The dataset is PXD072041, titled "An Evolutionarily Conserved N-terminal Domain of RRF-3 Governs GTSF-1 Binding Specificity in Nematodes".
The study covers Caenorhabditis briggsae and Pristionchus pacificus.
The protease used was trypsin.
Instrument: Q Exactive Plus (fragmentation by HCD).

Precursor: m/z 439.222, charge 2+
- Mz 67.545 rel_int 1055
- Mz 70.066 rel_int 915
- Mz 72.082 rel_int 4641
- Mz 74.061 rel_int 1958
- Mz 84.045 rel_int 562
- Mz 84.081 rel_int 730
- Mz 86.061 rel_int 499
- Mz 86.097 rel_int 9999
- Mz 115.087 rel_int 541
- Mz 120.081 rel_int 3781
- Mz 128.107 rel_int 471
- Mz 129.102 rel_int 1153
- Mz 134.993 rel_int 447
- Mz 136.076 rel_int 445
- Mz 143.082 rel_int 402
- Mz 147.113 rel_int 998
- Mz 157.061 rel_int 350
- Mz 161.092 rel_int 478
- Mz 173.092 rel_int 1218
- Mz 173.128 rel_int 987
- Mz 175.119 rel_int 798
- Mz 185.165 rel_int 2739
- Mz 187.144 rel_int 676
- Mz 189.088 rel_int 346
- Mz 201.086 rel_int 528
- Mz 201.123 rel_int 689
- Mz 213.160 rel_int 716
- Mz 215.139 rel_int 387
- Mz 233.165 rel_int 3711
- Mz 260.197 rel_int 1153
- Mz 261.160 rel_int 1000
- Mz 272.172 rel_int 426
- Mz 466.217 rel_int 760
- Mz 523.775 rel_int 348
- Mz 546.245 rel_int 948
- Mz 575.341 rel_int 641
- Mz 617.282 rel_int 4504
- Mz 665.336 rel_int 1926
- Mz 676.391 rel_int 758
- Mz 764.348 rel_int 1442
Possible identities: {"LFANC(cam)PR": "98%"}
Chemical formula: C38H60N12O10S
Calculated monoisotopic mass: 876.4276 Da
Matched intensity: 49%
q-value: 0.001
Species: Pristionchus pacificus
Observed mass: 876.429 Da
Identified fragments:
imm. L/I 86.10
y5 617.28
imm. F 120.08
a2 233.17
y6 764.35
b2 261.16
y4 546.25
imm. P 70.07
y1 175.12
y2 272.17